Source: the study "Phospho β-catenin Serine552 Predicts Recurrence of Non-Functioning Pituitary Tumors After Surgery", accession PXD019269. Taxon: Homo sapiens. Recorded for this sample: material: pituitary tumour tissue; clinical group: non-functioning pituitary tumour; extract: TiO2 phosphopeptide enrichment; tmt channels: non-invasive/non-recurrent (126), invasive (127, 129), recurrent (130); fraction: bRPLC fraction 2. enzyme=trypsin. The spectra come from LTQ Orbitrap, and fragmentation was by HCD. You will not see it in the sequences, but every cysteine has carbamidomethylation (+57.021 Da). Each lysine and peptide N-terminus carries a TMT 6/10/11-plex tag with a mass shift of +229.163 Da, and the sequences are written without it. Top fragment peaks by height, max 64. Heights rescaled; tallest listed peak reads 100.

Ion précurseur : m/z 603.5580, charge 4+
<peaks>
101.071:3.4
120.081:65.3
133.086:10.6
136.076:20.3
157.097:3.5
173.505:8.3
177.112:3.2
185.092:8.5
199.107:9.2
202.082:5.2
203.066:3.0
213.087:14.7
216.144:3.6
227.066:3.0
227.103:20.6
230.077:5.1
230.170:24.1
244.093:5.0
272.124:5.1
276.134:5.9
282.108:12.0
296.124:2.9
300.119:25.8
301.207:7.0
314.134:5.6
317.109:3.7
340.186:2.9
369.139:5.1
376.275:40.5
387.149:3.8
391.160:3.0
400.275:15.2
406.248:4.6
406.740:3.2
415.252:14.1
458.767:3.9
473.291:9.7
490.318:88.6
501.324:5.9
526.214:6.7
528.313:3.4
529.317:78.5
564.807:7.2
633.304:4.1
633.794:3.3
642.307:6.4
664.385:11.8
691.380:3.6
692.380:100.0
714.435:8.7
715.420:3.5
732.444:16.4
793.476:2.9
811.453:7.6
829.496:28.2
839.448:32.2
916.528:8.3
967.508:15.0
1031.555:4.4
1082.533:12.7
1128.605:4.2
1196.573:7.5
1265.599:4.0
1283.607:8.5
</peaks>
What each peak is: {"376.275": "y1", "490.318": "y2", "732.444": "y4", "829.496": "y5", "415.252": "y5++", "916.528": "y6", "458.767": "y6++", "1031.555": "y7", "1128.605": "y8", "564.807": "y8++", "301.207": "b1", "400.275": "b2", "529.317": "b3", "692.380": "b4", "839.448": "b5", "967.508": "b6", "1082.533": "b7", "1196.573": "b8", "1283.607": "b9", "473.291": "y2-NH3", "714.435": "y4-H2O", "715.420": "y4-NH3", "406.248": "y5-H2O++", "406.740": "y5-NH3++", "1265.599": "b9-H2O", "501.324": "a3", "664.385": "a4", "811.453": "a5", "157.097": "int(SP-CO)", "185.092": "int(SP)", "199.107": "int(PE-CO)", "202.082": "int(NS)", "203.066": "int(DS)", "213.087": "int(PD)", "227.103": "int(PE)", "230.077": "int(DN)", "244.093": "int(QD)", "276.134": "int(FQ)", "282.108": "int(SPD-H2O)", "296.124": "int(SPE-H2O)", "300.119": "int(SPD)", "314.134": "int(SPE)", "317.109": "int(DNS)", "340.186": "int(PEL)", "387.149": "int(SPDS)", "391.160": "int(FQD)", "526.214": "int(PDSPE)", "101.071": "Q immonium", "120.081": "F immonium", "136.076": "Y immonium", "230.170": "tag ion"}
Candidate: AVEYFQDNSPDSPELNK (0.99)
Mods: only the fixed ones
Monoisotopic mass: 2410.2058 Da
Error: -1.2 ppm
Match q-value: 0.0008
Organism: Homo sapiens
Precursor neutral mass: 2410.203 Da
Order taken from the database: E14-L15